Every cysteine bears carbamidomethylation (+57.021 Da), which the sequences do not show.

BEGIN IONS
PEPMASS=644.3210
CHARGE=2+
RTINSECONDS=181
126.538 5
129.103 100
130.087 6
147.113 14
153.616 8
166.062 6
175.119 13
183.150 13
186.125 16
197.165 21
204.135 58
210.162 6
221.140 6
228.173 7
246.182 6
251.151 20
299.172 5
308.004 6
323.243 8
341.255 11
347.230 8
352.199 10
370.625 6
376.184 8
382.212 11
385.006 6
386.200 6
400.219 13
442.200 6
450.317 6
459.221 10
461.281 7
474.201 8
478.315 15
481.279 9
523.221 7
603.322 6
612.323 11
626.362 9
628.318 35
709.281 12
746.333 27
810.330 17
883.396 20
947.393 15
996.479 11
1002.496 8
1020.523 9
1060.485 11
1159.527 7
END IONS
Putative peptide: KVLHTGEM[+15.9949]GDGK
Probability correct: 99%
Calculated monoisotopic mass: 1286.6289 Da; Matched intensity: 65%; Bond coverage: 9 of 11; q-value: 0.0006; Neutral mass: 1286.627 Da; Order not fixed by the main ion series: G6-E7, G9-D10
Annotated peaks: 129.103 (y1-H2O) | 204.135 (y2) | 746.333 (y8-CH4SO) | 883.396 (y9-CH4SO) | 810.330 (y8) | 186.125 (y2-H2O) | 947.393 (y9) | 478.315 (b4) | 147.113 (y1) | 709.281 (y7) | 612.323 (prec-CH4SO^2) | 1060.485 (y10) | 996.479 (y10-CH4SO) | 341.255 (b3) | 352.199 (int LHT) | 459.221 (y5-CH4SO) | 474.201 (y9^2) | 376.184 (y4) | 323.243 (b3-H2O) | 1159.527 (y11) | 523.221 (y5) | 228.173 (b2) | 461.281 (b4-NH3) | 130.087 (y1-NH3) | 450.317 (a4) | 210.162 (b2-H2O) | 442.200 (y9-CH4SO^2)

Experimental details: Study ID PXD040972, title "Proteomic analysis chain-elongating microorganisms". The sample: organism: Clostridium kluyveri-dominated enrichment culture; material: cell pellet; medium: mineral medium. The peptides result from digestion with trypsin. Fragmentation by HCD; spectra measured on Q Exactive.